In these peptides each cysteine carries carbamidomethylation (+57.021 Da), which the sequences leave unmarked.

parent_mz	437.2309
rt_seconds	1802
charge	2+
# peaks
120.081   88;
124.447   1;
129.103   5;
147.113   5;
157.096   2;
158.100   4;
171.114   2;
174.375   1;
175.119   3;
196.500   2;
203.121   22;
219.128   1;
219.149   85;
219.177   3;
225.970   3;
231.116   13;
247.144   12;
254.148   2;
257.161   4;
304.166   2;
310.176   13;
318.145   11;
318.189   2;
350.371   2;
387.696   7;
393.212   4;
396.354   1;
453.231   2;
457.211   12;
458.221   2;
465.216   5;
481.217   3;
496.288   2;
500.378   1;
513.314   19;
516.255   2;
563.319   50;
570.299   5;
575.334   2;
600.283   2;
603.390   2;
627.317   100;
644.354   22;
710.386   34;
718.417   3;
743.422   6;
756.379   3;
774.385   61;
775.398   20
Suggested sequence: VFGLM[Oxidation]YK (0.99)
Mods: oxidation on M5
Formula: C42H64N8O10S
Calculated mass: 872.4466 Da
Share of listed intensity explained: 75%
Bonds covered: 6 of 6
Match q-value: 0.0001
Precursor neutral mass: 872.447 Da
Stretches of unproven order: none
Identified fragments: y5+ 627.317, imm(F) 120.081, a2+ 219.149, y6+ 774.385, y5-CH4SO+ 563.319, y6-CH4SO+ 710.386, y2+ 310.176, b2+ 247.144, y3+ 457.211, y6++ 387.696, internal FGLM[Oxidation] 465.216, y4+ 570.299, y1+ 147.113, y1-H2O+ 129.103, y3-CH4SO+ 393.212, b3+ 304.166, internal GL 171.114

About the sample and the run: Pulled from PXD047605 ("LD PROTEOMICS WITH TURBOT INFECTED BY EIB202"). Species sampled: Scophthalmus maximus. Sample details: material: liver lipid droplets; time: 48 hours post-injection; treatment: PBS injection (control). Enzymatic digestion was performed using trypsin. Precursors were fragmented using HCD; instrument: Q Exactive HF.